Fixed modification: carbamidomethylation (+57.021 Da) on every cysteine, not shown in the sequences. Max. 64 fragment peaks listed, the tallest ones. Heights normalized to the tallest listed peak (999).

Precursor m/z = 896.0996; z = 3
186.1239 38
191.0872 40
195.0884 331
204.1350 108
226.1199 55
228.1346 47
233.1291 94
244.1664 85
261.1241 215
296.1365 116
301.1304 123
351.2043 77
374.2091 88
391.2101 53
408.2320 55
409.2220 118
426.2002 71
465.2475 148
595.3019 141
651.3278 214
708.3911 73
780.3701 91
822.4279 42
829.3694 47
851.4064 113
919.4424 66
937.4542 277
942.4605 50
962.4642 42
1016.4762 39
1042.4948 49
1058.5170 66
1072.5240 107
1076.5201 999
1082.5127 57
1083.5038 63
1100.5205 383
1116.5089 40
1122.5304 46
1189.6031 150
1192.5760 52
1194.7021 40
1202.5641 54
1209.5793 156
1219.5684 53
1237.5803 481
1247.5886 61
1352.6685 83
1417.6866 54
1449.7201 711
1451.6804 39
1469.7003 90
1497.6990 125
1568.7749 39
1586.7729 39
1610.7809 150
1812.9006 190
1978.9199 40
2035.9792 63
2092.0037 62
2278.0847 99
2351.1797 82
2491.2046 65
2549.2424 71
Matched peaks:
y2-H2O: 186.1239
b2: 195.0884
y2: 204.1350
PQ internal: 226.1199
IN internal: 228.1346
y5^2+: 233.1291
PY internal: 261.1241
b3: 296.1365
YH internal: 301.1304
y3: 351.2043
PYL internal: 374.2091
b4-H2O: 391.2101
b4: 409.2220
PQAE internal: 426.2002
y5: 465.2475
b5: 595.3019
y6: 651.3278
b6: 708.3911
y7: 780.3701
b7: 822.4279
y8: 851.4064
b8-H2O: 919.4424
b8: 937.4542
y10-H2O: 1058.5170
a9: 1072.5240
y10: 1076.5201
b9-H2O: 1082.5127
b9-NH3: 1083.5038
b9: 1100.5205
y11: 1189.6031
a10: 1209.5793
b10-H2O: 1219.5684
b10: 1237.5803
y12: 1352.6685
y13: 1449.7201
a12: 1469.7003
b12: 1497.6990
y14-H2O: 1568.7749
y14: 1586.7729
b13: 1610.7809
y17: 1978.9199
b17: 2035.9792
y18: 2092.0037
y19: 2278.0847
y22: 2549.2424
Peptide matches:
- HGTIWINDYHPYLPQAEWGGFGK (0.99)
Mods: none
Formula: C128H172N32O33
Error: +0.2 ppm
Explained intensity: 86%
Bonds covered: 19 of 22
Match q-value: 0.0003
Order not fixed by the main ion series: P14-Q15, G22-K23

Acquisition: The material is from Streptomyces rimosus subsp. rimosus. The peptides result from digestion with trypsin. Instrument = Q Exactive HF. Peaks come from MaxQuant's processed lists, in which most multiply charged fragments are given as 1+.